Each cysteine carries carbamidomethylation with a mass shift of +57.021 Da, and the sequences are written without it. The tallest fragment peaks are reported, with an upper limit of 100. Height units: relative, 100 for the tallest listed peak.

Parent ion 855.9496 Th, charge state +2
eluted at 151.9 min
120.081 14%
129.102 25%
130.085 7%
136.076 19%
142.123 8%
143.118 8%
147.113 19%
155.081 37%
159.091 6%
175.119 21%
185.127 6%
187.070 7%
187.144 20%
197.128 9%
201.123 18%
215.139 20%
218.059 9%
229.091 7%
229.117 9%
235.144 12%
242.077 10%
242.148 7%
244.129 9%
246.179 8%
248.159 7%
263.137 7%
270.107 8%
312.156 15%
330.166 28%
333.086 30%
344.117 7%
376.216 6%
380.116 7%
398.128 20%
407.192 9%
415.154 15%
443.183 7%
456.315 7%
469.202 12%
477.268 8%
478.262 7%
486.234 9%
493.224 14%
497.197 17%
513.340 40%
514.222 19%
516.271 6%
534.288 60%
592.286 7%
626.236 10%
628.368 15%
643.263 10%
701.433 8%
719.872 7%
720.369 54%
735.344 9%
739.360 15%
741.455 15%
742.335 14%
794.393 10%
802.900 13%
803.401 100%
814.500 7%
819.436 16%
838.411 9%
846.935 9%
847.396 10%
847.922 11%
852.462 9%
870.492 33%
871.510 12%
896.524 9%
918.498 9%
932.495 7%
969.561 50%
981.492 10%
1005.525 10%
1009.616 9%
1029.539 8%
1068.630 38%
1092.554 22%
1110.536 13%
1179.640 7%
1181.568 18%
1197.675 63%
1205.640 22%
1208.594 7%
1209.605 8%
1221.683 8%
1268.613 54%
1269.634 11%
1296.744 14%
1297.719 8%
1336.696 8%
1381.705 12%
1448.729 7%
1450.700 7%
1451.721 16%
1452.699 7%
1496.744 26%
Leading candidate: ADGGNVEVVELDGPIVK
Estimated confidence: very high, 99%
Modifications: none
Calculated monoisotopic mass: 1709.8836 Da
Precursor error: +0.6 ppm
Cleavages seen: 12 of 16
Cleavage: one end was not made by the enzyme
Stretches of unproven order: A1-D2, G3-N5, P14-I15
What each peak is: {"147.113": "y1 +K", "246.179": "y2 +V", "456.315": "y4 +PI", "513.340": "y5 +G", "628.368": "y6 +D", "741.455": "y7 +L", "870.492": "y8 +E", "969.561": "y9 +V", "1068.630": "y10 +V", "1197.675": "y11 +E", "1296.744": "y12 +V", "187.070": "b2 +AD", "415.154": "b5 +GGN", "514.222": "b6 +V", "643.263": "b7 +E", "742.335": "b8 +V", "129.102": "y1-H2O", "130.085": "y1-NH3", "1179.640": "y11-H2O", "398.128": "b5-NH3", "497.197": "b6-NH3", "626.236": "b7-NH3", "486.234": "a6", "846.935": "precursor-H2O²⁺", "229.091": "int GGN", "270.107": "int DGP", "344.117": "int DGGN"}

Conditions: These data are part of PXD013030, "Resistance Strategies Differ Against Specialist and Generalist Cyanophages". Sample details: organism: Synechococcus; treatment: cyanophage infection. Proteolysis: trypsin. Instrument = Q Exactive; fragmentation = HCD.